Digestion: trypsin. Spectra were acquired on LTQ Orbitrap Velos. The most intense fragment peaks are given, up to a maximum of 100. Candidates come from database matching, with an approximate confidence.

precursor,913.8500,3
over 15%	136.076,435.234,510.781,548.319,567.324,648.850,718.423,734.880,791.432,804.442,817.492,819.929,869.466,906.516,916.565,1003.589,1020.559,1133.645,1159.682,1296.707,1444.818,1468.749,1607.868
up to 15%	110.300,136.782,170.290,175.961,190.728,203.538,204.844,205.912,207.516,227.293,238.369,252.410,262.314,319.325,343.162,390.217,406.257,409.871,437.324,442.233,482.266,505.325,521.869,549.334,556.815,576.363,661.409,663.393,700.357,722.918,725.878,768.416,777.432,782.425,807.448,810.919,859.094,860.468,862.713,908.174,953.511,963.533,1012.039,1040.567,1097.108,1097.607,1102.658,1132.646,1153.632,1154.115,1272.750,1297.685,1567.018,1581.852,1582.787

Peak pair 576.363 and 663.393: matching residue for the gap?
A difference of 87.030 is observed; it matches serine (S), residue mass 87.032.

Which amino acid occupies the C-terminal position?
R = arginine.

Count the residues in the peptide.
Peptide length = 25 residues.

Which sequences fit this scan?
[iTRAQ8plex]-TVASSGVGGLYNGIGVSVVGIIPYR (high)

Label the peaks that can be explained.
435.234: y3
548.319: y4
661.409: y5
718.423: y6
817.492: y7
916.565: y8
1003.589: y9
1102.658: y10
1159.682: y11
1272.750: y12
406.257: b1
505.325: b2
576.363: b3
663.393: b4
807.448: b6
906.516: b7
963.533: b8
1020.559: b9
1133.645: b10
1296.707: b11
908.174: precursor-NH3^3
136.076: imm Y